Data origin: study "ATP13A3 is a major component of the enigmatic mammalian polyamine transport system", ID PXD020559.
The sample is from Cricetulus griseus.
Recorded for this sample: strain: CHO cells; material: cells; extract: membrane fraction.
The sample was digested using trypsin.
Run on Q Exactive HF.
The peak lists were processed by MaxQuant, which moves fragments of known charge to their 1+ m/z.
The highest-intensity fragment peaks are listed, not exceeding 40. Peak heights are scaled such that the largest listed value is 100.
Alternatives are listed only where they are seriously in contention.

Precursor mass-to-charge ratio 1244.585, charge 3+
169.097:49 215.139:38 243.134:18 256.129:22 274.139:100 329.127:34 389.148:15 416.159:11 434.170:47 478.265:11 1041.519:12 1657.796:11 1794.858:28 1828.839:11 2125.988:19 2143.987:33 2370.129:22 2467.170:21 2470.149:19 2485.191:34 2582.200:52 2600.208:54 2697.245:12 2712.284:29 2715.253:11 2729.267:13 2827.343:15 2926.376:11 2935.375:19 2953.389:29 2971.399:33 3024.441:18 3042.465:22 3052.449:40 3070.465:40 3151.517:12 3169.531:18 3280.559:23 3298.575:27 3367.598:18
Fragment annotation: y3 +PAS = 274.139, y4 +C(cam) = 434.170, b2 +EI = 243.134, b16 = 1657.796, b17 +H = 1794.858, b20 +PHD = 2143.987, b23 +IID = 2485.191, b24 +D = 2600.208, b26 +IN = 2827.343, b28 +SG = 2971.399, b29 +V = 3070.465, b30 +V = 3169.531, b31 +E = 3298.575, y3-H2O = 256.129, y4-H2O = 416.159, b20-H2O = 2125.988, b23-H2O = 2467.170, b24-H2O = 2582.200, b28-H2O = 2953.389, b29-H2O = 3052.449, b30-H2O = 3151.517, b31-H2O = 3280.559, a2 = 215.139, a29 = 3042.465, PA internal = 169.097, C(cam)PA internal = 329.127, VEC(cam) internal = 389.148
Matches:
  EILGTAQSVGC(cam)NVDGRHPHDIIDDINSGVVEC(cam)PAS (90%)
Mods: carbamidomethylation on C11 and carbamidomethylation on C32 | Chemical formula: C154H247N47O57S2 | Bonds covered: 12 of 34 | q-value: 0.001 | Neutral mass: 3730.733 Da